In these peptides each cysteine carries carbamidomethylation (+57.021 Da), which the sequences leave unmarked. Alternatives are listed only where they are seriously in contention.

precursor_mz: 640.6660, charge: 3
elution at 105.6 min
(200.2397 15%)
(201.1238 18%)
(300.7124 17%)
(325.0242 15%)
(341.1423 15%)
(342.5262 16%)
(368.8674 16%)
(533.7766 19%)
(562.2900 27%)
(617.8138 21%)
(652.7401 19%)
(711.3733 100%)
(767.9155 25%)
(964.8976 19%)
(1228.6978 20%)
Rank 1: GAEQLGLQGSVDKDVFTR
Certainty: tentative
Measured neutral mass: 1918.976 Da
Assigned peaks: 533.7766 y9(2+), 562.2900 y10(2+), 617.8138 y11-17(2+), 711.3733 y13(2+), 767.9155 y14(2+)

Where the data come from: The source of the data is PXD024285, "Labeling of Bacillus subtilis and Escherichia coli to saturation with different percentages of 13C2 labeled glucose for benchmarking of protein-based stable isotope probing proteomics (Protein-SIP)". The study covers Escherichia coli and Bacillus subtilis subsp. subtilis 6051-HGW. Digest: trypsin. Instrument: Q Exactive Plus (fragmentation by HCD).